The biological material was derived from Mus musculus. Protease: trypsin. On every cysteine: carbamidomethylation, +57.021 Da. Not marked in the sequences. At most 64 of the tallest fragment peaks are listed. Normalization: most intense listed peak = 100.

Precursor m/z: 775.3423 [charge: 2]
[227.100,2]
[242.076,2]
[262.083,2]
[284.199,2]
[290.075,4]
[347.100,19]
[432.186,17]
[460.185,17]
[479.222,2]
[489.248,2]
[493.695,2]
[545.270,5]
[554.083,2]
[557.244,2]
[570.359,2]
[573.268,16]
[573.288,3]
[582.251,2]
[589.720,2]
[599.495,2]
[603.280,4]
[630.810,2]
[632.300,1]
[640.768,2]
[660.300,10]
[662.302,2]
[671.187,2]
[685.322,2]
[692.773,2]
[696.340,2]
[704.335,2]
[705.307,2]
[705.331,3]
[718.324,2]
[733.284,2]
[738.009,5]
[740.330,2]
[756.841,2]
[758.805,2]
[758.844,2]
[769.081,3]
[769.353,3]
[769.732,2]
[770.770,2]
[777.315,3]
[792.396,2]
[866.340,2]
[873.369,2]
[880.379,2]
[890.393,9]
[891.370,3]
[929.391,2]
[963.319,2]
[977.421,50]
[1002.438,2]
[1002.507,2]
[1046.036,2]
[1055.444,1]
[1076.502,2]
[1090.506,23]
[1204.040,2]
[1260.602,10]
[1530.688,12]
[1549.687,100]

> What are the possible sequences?
CEGIISDATDQQGR (prob. 0.99)

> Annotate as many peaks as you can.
{"a2": 262.08, "b2": 290.08, "b3": 347.10, "a4": 432.19, "b4": 460.19, "a5": 545.27, "b5": 573.27, "y5": 603.28, "y12++": 630.81, "a6": 632.30, "b6": 660.30, "y6": 704.34, "y8-NH3": 873.37, "y8": 890.39, "b9-H2O": 929.39, "y9": 977.42, "y10": 1090.51, "y12": 1260.60, "precursor": 1549.69}

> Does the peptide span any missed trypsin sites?
Count: 0.